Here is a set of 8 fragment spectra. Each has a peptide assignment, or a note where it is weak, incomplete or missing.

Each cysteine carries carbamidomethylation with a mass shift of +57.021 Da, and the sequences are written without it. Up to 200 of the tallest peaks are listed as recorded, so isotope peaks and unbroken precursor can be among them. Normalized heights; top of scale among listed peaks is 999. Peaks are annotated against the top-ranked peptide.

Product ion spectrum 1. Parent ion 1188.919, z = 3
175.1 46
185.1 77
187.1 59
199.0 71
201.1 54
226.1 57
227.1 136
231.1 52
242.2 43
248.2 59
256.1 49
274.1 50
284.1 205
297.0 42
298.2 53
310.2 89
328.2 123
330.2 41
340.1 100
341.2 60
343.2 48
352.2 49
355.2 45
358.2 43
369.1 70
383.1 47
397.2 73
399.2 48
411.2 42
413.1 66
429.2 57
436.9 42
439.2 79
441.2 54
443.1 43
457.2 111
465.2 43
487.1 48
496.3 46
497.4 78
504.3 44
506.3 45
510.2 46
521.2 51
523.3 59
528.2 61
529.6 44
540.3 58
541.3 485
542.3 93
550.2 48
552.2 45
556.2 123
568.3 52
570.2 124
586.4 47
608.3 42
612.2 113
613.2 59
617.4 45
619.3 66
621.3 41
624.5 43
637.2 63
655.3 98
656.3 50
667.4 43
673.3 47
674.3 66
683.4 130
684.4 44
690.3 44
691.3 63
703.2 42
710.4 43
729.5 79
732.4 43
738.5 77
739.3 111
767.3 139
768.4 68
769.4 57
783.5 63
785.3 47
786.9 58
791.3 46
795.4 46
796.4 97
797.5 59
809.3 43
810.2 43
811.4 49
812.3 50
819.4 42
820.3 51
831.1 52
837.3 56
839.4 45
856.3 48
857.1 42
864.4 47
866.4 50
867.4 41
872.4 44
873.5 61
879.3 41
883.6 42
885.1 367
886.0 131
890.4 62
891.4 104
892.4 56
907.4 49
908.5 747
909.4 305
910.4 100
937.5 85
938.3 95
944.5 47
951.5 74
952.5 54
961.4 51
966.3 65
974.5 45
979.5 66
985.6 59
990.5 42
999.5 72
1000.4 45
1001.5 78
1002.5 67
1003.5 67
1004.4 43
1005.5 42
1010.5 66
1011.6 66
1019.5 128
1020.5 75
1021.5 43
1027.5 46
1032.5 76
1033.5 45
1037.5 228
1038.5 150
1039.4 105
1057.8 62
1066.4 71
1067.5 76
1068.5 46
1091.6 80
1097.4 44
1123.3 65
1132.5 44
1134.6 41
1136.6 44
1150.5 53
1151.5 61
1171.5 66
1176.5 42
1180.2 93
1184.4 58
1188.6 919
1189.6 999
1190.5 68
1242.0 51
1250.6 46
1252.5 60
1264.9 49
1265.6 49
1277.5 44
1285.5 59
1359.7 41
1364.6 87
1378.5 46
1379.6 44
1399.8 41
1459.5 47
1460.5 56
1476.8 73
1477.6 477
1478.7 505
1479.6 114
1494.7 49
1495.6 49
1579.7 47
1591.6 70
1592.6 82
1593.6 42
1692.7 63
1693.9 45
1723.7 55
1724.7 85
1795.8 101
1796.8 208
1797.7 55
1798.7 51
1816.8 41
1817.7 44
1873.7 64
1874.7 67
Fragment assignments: no assignments
Proposed peptide: unidentified

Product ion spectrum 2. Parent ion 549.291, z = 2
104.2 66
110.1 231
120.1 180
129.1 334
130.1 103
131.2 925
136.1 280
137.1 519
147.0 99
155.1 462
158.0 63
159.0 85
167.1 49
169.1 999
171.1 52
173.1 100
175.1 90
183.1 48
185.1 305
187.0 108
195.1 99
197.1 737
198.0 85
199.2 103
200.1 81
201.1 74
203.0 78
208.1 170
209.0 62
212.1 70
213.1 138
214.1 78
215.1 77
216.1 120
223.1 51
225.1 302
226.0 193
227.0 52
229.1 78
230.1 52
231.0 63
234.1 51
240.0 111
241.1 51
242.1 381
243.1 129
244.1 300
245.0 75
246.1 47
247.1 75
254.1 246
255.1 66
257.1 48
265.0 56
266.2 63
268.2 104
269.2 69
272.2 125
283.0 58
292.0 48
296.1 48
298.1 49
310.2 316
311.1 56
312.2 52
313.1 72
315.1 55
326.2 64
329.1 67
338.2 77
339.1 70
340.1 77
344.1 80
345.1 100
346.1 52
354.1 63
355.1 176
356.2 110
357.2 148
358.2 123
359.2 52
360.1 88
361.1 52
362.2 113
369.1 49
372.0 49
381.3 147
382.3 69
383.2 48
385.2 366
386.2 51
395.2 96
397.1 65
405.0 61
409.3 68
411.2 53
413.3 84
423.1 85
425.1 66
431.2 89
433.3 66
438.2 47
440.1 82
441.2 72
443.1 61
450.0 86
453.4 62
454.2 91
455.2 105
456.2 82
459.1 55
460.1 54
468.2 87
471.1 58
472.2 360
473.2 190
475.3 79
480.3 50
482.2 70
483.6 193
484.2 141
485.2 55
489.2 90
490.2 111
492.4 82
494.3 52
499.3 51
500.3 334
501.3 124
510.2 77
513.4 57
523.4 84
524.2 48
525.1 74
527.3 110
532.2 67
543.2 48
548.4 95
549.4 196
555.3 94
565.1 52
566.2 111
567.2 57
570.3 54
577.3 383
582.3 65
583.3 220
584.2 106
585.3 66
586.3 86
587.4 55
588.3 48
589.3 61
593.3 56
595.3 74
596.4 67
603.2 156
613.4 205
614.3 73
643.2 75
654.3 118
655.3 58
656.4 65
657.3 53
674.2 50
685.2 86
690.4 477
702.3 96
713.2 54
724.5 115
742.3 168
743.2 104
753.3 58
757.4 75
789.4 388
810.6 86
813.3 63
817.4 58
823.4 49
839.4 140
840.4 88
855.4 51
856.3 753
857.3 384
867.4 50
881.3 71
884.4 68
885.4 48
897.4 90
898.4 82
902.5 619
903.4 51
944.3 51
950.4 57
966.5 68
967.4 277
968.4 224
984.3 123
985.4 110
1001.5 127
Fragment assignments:
155.1 → y1
254.1 → y2
385.2 → y3
500.3 → y4
613.4 → y5
742.3 → y6
856.3 → y7
242.1 → b2
356.2 → b3
137.1 → y1-H2O
482.2 → y4-H2O
595.3 → y5-H2O
839.4 → y7-NH3
967.4 → y8-NH3
225.1 → b2-NH3
338.2 → b3-H2O
468.2 → b4-NH3
386.2 → y3 isotope
501.3 → y4 isotope
614.3 → y5 isotope
743.2 → y6 isotope
840.4 → y7-NH3 isotope
857.3 → y7 isotope
Proposed peptide: LQNELDMVK[+8.0142], very high
Modifications: a heavy SILAC label on K9 | Monoisotopic mass: 1096.5678 Da | From protein: DNA ligase 3 (LIG3, P49916)

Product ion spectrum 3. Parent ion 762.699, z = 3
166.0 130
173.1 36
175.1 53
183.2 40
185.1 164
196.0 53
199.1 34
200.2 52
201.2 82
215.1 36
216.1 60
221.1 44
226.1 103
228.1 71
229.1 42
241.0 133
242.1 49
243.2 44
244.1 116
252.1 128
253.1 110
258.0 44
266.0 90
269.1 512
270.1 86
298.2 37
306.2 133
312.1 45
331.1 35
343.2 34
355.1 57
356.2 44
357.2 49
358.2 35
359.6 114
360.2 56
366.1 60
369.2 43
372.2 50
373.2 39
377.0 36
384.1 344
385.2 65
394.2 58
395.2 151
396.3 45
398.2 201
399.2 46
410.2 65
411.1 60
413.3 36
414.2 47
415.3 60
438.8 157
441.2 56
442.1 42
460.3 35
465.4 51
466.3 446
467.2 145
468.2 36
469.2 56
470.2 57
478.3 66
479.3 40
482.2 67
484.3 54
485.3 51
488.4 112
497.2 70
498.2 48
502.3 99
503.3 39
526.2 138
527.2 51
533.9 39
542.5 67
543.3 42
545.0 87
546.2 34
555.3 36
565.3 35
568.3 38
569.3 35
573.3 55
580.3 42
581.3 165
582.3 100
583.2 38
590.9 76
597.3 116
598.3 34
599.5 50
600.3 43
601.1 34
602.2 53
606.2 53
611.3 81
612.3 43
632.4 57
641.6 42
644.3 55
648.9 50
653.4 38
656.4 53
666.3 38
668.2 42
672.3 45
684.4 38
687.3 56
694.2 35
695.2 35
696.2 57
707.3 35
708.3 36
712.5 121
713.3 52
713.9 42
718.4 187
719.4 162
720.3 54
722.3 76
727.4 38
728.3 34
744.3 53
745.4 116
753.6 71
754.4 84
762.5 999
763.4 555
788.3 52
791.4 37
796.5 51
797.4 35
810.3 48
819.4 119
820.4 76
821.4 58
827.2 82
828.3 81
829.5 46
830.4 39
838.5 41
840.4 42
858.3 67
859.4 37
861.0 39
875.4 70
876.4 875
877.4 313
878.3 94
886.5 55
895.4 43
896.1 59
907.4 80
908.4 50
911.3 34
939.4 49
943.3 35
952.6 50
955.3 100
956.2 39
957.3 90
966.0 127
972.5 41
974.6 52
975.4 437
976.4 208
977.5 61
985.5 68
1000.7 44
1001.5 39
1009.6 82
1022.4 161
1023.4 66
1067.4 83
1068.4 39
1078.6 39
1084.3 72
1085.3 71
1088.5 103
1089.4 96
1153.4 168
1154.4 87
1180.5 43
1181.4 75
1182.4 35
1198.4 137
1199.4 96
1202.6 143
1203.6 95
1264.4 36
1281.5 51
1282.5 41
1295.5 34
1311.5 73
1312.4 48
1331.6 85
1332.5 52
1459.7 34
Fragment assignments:
185.1 → y1
298.2 → y2
395.2 → y3
466.3 → y4
581.3 → y5
718.4 → y6
819.4 → y7
876.4 → y8
975.4 → y9
488.4 → y9^2+
1088.5 → y10
545.0 → y10^2+
1202.6 → y11
1331.6 → y12
1459.7 → y13
1009.6 → y18^2+
269.1 → b2
384.1 → b3
497.2 → b4
611.3 → b5
306.2 → b5^2+
827.2 → b7
955.3 → b8
1084.3 → b9
1198.4 → b10
1311.5 → b11
366.1 → b3-H2O
1067.4 → b9-NH3
590.9 → b10-H2O^2+
241.0 → a2
438.8 → y8^2+ or y12-H2O^3+
385.2 → b3 isotope
396.3 → y3 isotope
467.2 → y4 isotope
612.3 → b5 isotope
820.4 → y7 isotope
877.4 → y8 isotope
956.2 → b8 isotope
976.4 → y9 isotope
1068.4 → b9-NH3 isotope
1199.4 → b10 isotope
1203.6 → y11 isotope
1312.4 → b11 isotope
1332.5 → y12 isotope
Proposed peptide: MHDLNTDQENLVGTHDAPIR[+10.0083], very high
Modifications: a heavy SILAC label on R20 | Monoisotopic mass: 2285.0734 Da | From protein: Mitotic checkpoint protein BUB3 (BUB3, O43684)

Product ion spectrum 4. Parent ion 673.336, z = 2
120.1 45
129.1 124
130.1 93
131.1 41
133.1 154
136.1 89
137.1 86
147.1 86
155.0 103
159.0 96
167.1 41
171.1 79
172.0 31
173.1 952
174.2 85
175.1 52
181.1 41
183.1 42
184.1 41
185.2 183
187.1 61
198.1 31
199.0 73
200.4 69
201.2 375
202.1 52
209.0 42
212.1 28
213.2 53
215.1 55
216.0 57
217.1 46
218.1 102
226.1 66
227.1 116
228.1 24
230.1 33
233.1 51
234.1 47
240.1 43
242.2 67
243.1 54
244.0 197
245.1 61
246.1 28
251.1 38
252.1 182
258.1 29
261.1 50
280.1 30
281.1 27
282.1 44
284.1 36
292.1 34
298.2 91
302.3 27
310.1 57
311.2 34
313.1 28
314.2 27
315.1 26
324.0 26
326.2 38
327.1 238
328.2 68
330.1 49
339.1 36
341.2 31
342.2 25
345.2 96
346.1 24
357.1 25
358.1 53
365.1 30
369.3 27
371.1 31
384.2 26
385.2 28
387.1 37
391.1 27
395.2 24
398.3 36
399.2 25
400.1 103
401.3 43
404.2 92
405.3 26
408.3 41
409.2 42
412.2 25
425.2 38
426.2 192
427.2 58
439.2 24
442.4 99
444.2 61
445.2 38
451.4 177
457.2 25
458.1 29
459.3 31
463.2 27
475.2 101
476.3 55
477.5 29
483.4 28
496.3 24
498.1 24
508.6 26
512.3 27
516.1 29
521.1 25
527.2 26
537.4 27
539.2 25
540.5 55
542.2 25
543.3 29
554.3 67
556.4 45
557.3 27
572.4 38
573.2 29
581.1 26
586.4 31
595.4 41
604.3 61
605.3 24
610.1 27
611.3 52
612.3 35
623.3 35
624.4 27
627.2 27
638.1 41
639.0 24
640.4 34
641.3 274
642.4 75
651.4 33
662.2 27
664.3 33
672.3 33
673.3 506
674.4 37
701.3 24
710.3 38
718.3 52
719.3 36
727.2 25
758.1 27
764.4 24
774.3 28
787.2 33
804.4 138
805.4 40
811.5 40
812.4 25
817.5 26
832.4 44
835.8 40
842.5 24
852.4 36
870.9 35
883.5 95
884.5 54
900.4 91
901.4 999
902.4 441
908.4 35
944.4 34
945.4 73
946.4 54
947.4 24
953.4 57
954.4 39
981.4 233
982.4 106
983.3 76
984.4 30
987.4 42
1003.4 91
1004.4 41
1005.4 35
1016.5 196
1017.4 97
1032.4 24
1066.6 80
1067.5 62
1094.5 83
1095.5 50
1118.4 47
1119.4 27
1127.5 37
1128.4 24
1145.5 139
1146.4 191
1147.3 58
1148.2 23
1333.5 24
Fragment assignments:
185.2 → y1
298.2 → y2
426.2 → y3
554.3 → y4
641.3 → y5
804.4 → y6
901.4 → y7
451.4 → y7^2+
1016.5 → y8
1145.5 → y9
201.2 → b2
330.1 → b3
542.2 → b5
409.2 → y3-NH3
623.3 → y5-H2O
883.5 → y7-H2O
442.4 → y7-H2O^2+
1127.5 → y9-H2O
183.1 → b2-H2O
774.3 → b7-H2O
173.1 → a2
136.1 → imm. Y
642.4 → y5 isotope
805.4 → y6 isotope
902.4 → y7 isotope
1017.4 → y8 isotope
Proposed peptide: SLEDPYSQQIR[+10.0083], very high
Modifications: a heavy SILAC label on R11 | Monoisotopic mass: 1344.6549 Da | From protein: Integrator complex subunit 7 (INTS7, Q9NVH2)

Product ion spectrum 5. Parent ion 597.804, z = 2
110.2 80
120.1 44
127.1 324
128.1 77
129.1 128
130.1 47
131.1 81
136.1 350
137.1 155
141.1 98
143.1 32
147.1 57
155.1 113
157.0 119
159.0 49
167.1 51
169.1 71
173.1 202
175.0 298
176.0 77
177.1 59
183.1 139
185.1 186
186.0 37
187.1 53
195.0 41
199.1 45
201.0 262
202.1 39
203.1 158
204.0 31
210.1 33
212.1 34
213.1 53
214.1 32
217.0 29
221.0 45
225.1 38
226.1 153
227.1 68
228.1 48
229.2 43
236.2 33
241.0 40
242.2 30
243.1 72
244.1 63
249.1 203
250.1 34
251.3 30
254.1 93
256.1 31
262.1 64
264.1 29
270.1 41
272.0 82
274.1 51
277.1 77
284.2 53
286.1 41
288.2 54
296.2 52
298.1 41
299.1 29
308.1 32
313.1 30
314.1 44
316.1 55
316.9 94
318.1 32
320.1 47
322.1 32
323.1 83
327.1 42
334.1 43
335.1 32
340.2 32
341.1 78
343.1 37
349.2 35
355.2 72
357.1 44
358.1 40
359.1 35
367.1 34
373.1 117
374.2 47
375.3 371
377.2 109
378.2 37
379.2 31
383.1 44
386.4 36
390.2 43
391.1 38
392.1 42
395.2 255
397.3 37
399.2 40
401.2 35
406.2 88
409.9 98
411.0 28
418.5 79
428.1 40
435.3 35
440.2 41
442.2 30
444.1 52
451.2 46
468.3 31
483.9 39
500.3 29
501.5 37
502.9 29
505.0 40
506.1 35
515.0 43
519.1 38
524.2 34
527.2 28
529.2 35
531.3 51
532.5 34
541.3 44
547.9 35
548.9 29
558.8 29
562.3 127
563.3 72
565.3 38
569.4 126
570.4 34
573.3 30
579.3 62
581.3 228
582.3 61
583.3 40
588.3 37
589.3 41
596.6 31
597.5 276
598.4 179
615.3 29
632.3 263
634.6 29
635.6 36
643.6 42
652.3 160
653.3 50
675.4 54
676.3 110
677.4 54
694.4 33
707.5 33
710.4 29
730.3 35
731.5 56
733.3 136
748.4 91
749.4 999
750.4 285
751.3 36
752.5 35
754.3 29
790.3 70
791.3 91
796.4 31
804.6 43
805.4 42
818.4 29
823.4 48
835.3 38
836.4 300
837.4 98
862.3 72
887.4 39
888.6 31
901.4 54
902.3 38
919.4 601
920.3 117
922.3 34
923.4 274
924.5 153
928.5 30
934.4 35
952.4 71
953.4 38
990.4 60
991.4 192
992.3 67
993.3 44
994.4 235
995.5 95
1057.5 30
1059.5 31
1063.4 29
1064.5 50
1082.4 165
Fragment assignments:
185.1 → y1
298.1 → y2
395.2 → y3
524.2 → y4
581.3 → y5
652.3 → y6
749.4 → y7
375.3 → y7^2+
836.4 → y8
923.4 → y9
994.4 → y10
201.0 → b2
272.0 → b3
377.2 → y3-H2O
818.4 → y8-H2O
183.1 → b2-H2O
254.1 → b3-H2O
341.1 → b4-H2O
428.1 → b5-H2O
173.1 → a2
582.3 → y5 isotope
750.4 → y7 isotope
837.4 → y8 isotope
924.5 → y9 isotope
995.5 → y10 isotope
Proposed peptide: EAASSPAGEPLR[+10.0083], very high
Modifications: a heavy SILAC label on R12 | Monoisotopic mass: 1193.5916 Da | From protein: NAD-dependent protein deacetylase sirtuin-1 (SIRT1, Q96EB6)

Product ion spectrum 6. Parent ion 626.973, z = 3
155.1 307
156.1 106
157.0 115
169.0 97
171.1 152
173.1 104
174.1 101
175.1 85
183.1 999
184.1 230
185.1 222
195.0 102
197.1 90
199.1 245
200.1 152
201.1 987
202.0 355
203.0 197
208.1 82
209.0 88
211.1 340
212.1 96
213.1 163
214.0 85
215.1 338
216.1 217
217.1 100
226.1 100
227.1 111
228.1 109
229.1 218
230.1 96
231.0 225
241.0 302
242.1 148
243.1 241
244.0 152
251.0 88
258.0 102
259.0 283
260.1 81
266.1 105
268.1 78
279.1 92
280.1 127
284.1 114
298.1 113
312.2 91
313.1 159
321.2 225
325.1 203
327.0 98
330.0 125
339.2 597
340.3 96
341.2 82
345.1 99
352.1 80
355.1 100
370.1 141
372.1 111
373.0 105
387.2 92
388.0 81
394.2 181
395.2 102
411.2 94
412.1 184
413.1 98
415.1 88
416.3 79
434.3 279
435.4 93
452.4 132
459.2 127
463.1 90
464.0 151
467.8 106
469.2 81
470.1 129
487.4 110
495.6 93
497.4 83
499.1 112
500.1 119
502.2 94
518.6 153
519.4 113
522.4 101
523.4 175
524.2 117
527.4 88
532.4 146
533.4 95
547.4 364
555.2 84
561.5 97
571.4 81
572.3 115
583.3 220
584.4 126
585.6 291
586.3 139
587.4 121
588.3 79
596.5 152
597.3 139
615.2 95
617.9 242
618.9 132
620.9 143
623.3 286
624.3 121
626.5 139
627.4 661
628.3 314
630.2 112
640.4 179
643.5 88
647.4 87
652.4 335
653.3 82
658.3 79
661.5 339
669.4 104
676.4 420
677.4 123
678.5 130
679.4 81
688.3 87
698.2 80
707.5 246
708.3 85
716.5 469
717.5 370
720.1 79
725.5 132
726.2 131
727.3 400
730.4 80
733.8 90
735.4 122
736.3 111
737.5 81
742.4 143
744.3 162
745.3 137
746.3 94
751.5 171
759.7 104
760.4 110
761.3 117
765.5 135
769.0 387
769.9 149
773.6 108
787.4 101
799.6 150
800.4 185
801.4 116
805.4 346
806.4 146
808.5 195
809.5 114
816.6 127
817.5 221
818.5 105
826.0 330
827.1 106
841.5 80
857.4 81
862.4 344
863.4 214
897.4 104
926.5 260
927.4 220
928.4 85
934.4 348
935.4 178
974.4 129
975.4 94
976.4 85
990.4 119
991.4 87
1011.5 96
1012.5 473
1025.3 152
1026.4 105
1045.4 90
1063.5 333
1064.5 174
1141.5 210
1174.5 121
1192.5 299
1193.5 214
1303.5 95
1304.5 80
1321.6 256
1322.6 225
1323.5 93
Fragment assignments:
155.1 → y1
321.2 → y2
434.3 → y3
547.4 → y4
676.4 → y5
805.4 → y6
934.4 → y7
467.8 → y7^2+
1063.5 → y8
532.4 → y8^2+
1192.5 → y9
1321.6 → y10
661.5 → y10^2+
725.5 → y11^2+
769.0 → y12^2+
826.0 → y13^2+
229.1 → b2
412.1 → b4-H2O
201.1 → a2
435.4 → y3 isotope
677.4 → y5 isotope
806.4 → y6 isotope
935.4 → y7 isotope
1064.5 → y8 isotope
1193.5 → y9 isotope
1322.6 → y10 isotope
Proposed peptide: EVNSQEEEEEELLR[+10.0083]K[+8.0142], very high
Modifications: a heavy SILAC label on R14 and a heavy SILAC label on K15 | Monoisotopic mass: 1877.8973 Da | From protein: BRCA1-A complex subunit RAP80 (UIMC1, Q96RL1)

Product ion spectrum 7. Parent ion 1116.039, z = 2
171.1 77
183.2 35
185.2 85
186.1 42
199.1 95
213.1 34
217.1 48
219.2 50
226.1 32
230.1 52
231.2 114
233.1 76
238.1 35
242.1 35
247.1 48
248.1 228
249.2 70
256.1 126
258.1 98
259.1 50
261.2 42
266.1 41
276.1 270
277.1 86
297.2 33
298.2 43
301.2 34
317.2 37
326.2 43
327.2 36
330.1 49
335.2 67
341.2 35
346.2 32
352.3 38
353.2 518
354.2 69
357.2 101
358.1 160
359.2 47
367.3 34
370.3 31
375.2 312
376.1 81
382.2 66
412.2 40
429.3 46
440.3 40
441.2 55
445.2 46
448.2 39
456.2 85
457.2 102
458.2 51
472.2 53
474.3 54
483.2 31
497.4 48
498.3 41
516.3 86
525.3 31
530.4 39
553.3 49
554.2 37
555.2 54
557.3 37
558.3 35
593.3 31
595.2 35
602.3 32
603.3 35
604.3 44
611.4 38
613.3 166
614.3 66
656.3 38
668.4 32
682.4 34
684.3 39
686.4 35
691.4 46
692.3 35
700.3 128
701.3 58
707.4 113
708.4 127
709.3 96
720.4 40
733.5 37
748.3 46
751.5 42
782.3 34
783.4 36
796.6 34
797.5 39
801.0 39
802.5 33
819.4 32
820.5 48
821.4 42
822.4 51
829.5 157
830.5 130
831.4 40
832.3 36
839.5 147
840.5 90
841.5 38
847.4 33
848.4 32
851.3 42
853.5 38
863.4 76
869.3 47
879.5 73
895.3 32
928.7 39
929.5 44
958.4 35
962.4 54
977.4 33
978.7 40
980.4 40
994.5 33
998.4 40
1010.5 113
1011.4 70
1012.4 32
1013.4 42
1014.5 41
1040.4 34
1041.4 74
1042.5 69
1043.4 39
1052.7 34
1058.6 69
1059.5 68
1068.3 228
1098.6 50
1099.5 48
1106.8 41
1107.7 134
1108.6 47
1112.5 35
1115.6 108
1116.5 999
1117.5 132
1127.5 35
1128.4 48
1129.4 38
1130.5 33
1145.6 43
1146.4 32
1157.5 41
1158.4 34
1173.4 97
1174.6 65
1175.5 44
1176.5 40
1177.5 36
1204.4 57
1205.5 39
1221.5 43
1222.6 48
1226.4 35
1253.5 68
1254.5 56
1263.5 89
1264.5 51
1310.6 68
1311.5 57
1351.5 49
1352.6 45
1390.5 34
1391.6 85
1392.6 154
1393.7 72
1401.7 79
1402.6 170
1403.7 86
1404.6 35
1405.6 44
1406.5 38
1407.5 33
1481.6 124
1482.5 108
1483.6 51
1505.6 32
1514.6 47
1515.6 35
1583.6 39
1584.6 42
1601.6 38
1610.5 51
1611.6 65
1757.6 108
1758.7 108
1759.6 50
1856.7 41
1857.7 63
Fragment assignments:
256.1 → y2
353.2 → y3
516.3 → y4
613.3 → y5
700.3 → y6
863.4 → y7
1010.5 → y8
1173.4 → y9
1310.6 → y10
1481.6 → y12
879.5 → y14^2+
276.1 → b2
375.2 → b3
474.3 → b4
1058.6 → b9
1221.5 → b10
238.1 → y2-H2O
595.2 → y5-H2O
682.4 → y6-H2O
258.1 → b2-H2O
357.2 → b3-H2O
358.1 → b3-NH3
456.2 → b4-H2O
457.2 → b4-NH3
603.3 → b5-H2O
604.3 → b5-NH3
1040.4 → b9-H2O
1041.4 → b9-NH3
1601.6 → b13-NH3
248.1 → a2
593.3 → a5
354.2 → y3 isotope
359.2 → b3-NH3 isotope
376.1 → b3 isotope
614.3 → y5 isotope
701.3 → y6 isotope
1011.4 → y8 isotope
1174.6 → y9 isotope
1311.5 → y10 isotope
1482.5 → y12 isotope
Proposed peptide: QFVVFEGNHYFYSPYPTK[+8.0142], very high
Modifications: a heavy SILAC label on K18 | Monoisotopic mass: 2230.0615 Da | From protein: Dolichyl-diphosphooligosaccharide--protein glycosyltransferase subunit 1 (RPN1, P04843)

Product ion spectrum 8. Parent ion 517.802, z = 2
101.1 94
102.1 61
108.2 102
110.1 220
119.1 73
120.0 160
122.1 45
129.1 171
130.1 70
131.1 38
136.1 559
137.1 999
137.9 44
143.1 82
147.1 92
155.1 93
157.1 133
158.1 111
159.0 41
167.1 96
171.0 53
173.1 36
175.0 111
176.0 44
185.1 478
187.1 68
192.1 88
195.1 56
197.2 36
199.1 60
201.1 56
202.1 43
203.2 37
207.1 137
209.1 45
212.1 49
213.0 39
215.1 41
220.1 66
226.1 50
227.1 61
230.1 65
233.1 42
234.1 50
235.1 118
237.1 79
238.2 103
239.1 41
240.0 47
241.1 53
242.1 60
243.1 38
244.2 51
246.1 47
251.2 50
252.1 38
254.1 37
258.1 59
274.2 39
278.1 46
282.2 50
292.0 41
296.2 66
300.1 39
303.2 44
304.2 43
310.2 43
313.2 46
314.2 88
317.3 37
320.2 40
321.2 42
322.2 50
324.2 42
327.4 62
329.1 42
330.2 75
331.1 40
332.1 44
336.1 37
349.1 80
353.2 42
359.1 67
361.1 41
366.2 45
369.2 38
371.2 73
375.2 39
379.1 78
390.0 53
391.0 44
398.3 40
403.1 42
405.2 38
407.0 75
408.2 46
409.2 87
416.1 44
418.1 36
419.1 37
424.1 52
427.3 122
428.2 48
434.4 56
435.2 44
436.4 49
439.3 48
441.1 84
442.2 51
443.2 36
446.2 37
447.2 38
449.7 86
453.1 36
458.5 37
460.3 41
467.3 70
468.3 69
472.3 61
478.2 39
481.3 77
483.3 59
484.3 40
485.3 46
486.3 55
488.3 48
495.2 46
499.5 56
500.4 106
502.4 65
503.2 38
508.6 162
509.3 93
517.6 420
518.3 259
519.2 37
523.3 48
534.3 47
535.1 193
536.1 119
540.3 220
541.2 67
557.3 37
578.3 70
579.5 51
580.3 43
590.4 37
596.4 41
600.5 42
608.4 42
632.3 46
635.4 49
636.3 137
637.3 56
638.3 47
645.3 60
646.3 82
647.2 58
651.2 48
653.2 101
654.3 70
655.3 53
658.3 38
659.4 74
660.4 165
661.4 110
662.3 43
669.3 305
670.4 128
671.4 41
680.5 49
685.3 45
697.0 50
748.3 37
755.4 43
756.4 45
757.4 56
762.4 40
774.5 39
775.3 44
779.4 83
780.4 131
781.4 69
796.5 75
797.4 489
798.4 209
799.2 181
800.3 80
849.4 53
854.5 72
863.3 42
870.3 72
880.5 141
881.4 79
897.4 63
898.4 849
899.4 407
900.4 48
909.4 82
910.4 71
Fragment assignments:
185.1 → y1
314.2 → y2
427.3 → y3
540.3 → y4
669.3 → y5
797.4 → y6
898.4 → y7
238.2 → b2
366.2 → b3
495.2 → b4
167.1 → y1-H2O
409.2 → y3-H2O
779.4 → y6-H2O
780.4 → y6-NH3
880.5 → y7-H2O
220.1 → b2-H2O
349.1 → b3-NH3
478.2 → b4-NH3
508.6 → p-H2O^2+
428.2 → y3 isotope
541.2 → y4 isotope
670.4 → y5 isotope
781.4 → y6-NH3 isotope
798.4 → y6 isotope
899.4 → y7 isotope
Proposed peptide: K[+8.0142]TQELLER[+10.0083], very high
Modifications: a heavy SILAC label on K1 and a heavy SILAC label on R8 | Monoisotopic mass: 1033.5887 Da | From protein: Alanine--tRNA ligase, mitochondrial (AARS2, Q5JTZ9)

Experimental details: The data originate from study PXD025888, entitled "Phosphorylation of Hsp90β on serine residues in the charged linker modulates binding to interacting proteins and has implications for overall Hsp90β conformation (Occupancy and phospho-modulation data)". The sample comes from Homo sapiens. Data were collected on Orbitrap Fusion. Fragment masses are of low resolution, good to about 0.5 m/z.